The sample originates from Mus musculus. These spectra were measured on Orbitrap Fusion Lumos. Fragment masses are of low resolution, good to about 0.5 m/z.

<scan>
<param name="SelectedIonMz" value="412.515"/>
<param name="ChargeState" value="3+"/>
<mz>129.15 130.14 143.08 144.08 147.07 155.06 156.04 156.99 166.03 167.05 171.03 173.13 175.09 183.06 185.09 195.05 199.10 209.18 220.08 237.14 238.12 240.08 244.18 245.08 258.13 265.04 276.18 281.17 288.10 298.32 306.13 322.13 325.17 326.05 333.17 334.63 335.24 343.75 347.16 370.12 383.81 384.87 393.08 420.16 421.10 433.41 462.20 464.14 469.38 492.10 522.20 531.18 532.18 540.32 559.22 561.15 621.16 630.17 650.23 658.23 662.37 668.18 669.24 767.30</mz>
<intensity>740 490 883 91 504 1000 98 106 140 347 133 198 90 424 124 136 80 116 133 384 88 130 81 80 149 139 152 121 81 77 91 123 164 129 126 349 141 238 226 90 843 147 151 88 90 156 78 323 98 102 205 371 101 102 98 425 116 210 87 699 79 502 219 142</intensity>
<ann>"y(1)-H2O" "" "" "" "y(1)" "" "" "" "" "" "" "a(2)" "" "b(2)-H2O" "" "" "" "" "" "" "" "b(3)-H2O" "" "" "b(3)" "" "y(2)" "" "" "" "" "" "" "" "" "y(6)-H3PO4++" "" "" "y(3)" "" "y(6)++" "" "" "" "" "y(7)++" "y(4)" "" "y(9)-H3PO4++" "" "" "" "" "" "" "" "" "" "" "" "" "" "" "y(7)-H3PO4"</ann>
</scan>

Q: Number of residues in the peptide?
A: Length: 11 residues.

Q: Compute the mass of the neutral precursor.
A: The neutral mass is 1234.523 Da, from (m/z − 1.00728) × 3.

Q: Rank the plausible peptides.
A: EAGIVHS[Phospho]DAEK
Match probability: 0.99

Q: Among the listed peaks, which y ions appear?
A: y1, y2, y3, y4, y6 and y7.

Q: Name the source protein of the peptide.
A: Pinin (Pnn, O35691), residues 340 to 350.

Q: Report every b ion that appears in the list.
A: b3.

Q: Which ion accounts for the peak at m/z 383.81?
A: The peak at m/z 383.81 is assigned to y(6)++, which represents the last 6 residues (HSDAEK), charge 2+.